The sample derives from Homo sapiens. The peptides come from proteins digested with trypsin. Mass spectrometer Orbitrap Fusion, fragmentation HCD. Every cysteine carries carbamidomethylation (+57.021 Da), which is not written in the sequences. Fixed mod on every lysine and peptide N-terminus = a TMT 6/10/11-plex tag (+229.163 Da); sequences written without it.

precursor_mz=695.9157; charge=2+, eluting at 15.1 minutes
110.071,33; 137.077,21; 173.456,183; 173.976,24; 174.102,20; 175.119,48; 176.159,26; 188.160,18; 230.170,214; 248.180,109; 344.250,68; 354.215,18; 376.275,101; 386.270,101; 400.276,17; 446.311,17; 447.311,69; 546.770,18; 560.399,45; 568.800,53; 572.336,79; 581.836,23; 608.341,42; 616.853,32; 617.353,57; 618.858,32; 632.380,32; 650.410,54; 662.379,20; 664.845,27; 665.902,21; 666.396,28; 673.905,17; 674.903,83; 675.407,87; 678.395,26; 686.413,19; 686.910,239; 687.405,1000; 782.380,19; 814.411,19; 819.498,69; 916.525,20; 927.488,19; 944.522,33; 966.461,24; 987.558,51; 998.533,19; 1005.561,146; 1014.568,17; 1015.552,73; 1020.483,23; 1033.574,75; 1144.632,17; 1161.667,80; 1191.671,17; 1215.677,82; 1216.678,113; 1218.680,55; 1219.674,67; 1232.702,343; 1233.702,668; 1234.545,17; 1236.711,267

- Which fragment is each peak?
  230.170 (whole tag), 376.275 (y1), 386.270 (b1), 447.311 (y2), 560.399 (y3), 572.336 (b3), 686.910 (prec-H2O++), 687.405 (prec-NH3++), 814.411 (b5-NH3), 819.498 (y5), 916.525 (a6), 927.488 (b6-NH3), 944.522 (b6), 987.558 (y7-H2O), 998.533 (b7-NH3), 1005.561 (y7), 1015.552 (b7)

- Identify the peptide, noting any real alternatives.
  RGECVLAK (confidence 0.98)

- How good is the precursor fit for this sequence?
  Using the theoretical m/z of 695.9157, one obtains an error of 0.0 ppm.

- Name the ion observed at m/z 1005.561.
  m/z 1005.561 is labelled y7, which refers to the last 7 residues (GECVLAK), charge 1+.